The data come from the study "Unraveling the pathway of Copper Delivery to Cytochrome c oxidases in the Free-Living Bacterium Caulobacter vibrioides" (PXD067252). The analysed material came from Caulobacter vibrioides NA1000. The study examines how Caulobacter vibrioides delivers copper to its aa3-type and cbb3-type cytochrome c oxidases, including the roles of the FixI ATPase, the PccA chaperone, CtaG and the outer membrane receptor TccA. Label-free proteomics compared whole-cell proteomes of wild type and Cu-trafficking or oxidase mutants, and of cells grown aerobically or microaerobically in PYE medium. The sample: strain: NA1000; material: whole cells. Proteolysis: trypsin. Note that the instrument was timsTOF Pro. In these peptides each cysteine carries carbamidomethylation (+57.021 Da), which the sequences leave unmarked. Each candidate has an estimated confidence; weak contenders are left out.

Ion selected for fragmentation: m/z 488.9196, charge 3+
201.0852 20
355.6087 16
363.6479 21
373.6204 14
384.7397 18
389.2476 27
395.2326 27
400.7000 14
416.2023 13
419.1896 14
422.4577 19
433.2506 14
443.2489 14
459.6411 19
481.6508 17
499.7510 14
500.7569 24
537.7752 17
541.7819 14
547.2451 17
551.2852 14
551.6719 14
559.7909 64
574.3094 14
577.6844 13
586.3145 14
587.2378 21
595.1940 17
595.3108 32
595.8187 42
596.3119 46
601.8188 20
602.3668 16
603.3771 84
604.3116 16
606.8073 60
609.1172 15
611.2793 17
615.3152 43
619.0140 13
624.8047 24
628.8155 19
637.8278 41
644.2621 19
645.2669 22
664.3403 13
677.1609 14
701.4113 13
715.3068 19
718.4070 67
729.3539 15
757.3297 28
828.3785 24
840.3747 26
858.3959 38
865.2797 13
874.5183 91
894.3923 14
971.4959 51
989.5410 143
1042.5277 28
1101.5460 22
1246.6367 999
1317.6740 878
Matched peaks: y3 (389.25), y5 (603.38), y6 (718.41), y7 (874.52), y8 (989.54), y9 2+ (559.79), y10 2+ (595.31), y11 (1246.64), y12 (1317.67), y9-NH3 (1101.55), y9-NH3 2+ (551.29), y10-H2O 2+ (586.31), y11-NH3 2+ (615.32), int. AE (201.09), int. DITL (443.25)
Best candidate: FAGAEDRDITLTR
P(correct): 0.99
Alternative assignments: none close
Formula: C62H101N19O22
Calculated monoisotopic mass: 1463.7369 Da
Share of listed intensity explained: 71%
Stretches of unproven order: I9-T10, L11-R13